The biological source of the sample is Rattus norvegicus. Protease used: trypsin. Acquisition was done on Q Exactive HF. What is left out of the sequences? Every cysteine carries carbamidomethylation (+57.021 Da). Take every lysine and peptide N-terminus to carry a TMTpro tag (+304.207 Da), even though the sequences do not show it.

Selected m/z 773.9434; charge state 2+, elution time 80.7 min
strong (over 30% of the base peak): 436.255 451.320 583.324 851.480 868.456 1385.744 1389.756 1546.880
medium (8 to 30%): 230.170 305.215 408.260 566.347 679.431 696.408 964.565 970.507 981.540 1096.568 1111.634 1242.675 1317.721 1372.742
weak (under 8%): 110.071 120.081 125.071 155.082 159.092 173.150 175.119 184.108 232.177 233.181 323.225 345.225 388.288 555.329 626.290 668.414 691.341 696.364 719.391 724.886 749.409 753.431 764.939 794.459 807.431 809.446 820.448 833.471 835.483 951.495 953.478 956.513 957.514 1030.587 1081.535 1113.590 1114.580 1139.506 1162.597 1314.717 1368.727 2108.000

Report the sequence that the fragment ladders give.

The neutral mass is 1545.872 Da for the 2+ precursor at m/z 773.9434.

y ladder as read from the C-terminus, with water plus a proton (19.018) as the base:
y1 451.320: +432.302 = K(+304.21)
y2 566.347: +115.027 = D
y3 679.431: +113.084 = L/I
y4 794.459: +115.028 = D
y5 851.480: +57.021 = G
y6 964.565: +113.085 = L/I
y7 1111.634: +147.069 = F
Gap from the last y ion to MH+: 435.25 = M with the terminal +304.21

The b-ion series, read from the N-terminus, with a start of 1.007 (one proton):
b1 436.255: +435.248 = M with the terminal +304.21
b2 583.324: +147.069 = F
b3 696.408: +113.084 = L/I
b4 753.431: +57.023 = G
b5 868.456: +115.025 = D
b6 981.540: +113.084 = L/I
b7 1096.568: +115.028 = D
Last b ion to MH+ minus water: 432.30 = K(+304.21)

The peptide comes out as MFIGDLDK, calculated mass 1545.872 Da. Caveat: nothing in these steps tells L from I.

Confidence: 99%
Matched peaks: Imm-F = 120.081, cleaved tag = 305.215, a1 = 408.260, b1 = 436.255, y1 = 451.320, a2 = 555.329, y2 = 566.347, b2 = 583.324, a3 = 668.414, y3 = 679.431, b3 = 696.408, b4 = 753.431, prec-H2O 2+ = 764.939, y4 = 794.459, y5-H2O = 833.471, y5 = 851.480, b5 = 868.456, y6 = 964.565, b6 = 981.540, b7 = 1096.568, y7 = 1111.634, prec = 1546.880